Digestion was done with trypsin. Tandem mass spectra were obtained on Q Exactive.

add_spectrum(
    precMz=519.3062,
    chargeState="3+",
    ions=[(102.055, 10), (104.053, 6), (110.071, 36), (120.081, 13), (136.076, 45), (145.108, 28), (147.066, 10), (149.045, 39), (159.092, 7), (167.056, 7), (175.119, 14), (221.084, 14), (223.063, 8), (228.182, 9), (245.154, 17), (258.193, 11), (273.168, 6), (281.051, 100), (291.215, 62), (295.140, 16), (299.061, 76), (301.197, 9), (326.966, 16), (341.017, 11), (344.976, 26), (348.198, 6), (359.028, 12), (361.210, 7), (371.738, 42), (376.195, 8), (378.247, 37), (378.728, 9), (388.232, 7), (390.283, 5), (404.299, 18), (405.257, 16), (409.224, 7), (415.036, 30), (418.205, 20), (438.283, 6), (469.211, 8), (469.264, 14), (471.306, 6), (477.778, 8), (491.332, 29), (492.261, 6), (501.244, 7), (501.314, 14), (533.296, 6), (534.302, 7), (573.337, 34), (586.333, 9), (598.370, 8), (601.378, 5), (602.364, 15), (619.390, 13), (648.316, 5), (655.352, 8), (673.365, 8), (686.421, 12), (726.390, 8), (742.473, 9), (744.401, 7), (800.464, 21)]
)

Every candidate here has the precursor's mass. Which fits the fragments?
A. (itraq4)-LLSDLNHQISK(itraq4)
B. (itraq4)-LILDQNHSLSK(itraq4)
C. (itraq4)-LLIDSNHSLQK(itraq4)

A, which is (itraq4)-LLSDLNHQISK(itraq4).

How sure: very strong, 99%
Identified fragments: 110.071 H immonium; 145.108 whole tag; 258.193 b1; 291.215 y1; 301.197 y4-H2O++; 378.247 y2; 378.728 y5++; 469.264 b7++; 491.332 y3; 533.296 b8++; 573.337 b4; 601.378 y4-H2O; 602.364 y4-NH3; 619.390 y4; 686.421 b5; 800.464 b6